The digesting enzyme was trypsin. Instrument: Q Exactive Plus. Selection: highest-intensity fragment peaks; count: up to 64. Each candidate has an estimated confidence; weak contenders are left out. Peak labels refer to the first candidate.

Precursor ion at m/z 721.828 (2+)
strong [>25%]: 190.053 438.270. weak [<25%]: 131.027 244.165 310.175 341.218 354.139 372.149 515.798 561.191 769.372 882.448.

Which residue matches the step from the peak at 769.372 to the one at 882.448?
The spacing comes out at 113.076. That corresponds to leucine or isoleucine (L/I), residue mass 113.084.

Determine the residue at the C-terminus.
K (lysine).

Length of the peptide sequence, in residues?
Residue count: 12.

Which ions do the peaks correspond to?
y2 +PK 244.165, y3 +P 341.218, y4 +P 438.270, y7 +SED 769.372, y8 +I 882.448, b1 +[+42.0106]-M[+15.9949] 190.053, b4 +ENQ 561.191, int. ENQ-H2O 354.139, int. ENQ 372.149

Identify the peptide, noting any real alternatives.
[+42.0106]-M[+15.9949]ENQISEDPPPK [99%]

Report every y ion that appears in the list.
y2, y3, y4, y7 and y8.